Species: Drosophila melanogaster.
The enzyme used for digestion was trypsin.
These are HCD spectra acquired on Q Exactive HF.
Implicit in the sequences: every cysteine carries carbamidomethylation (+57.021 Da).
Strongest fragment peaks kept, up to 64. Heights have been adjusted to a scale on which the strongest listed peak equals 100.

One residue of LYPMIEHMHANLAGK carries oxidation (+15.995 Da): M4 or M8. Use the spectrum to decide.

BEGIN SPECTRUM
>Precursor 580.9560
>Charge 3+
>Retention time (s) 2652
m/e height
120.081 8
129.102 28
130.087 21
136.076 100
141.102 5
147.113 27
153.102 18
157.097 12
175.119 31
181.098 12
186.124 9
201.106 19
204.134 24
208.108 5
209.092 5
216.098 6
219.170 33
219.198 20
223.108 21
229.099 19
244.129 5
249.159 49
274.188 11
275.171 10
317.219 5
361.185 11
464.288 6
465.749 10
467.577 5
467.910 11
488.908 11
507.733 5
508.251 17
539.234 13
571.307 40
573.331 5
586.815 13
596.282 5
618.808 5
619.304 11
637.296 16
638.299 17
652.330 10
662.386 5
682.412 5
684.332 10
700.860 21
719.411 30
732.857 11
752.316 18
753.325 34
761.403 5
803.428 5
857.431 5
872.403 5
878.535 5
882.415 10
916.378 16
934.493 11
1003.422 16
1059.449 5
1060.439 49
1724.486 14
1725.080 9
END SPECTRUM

Fits M8, not M4: y11++ at 618.808 and y8 at 857.431. Answer: M8 (LYPMIEHM(ox)HANLAGK).

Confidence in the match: high
Assignments: 129.10 [y1-H2O] | 130.09 [y1-NH3] | 136.08 [imm(Y)] | 147.11 [y1] | 186.12 [y2-H2O] | 204.13 [y2] | 249.16 [a2] | 275.17 [y3] | 488.91 [y13+++] | 573.33 [y6] | 586.82 [y11-CH4SO++] | 618.81 [y11++] | 652.33 [y12-CH4SO++] | 684.33 [y12++] | 700.86 [y13-CH4SO++] | 732.86 [y13++] | 857.43 [y8]
Probably co-isolated: QPSQGPTFGIK (2+), giving 317.22 [y3] | 464.29 [y4] | 662.39 [y6] | 719.41 [y7] | 934.49 [y9]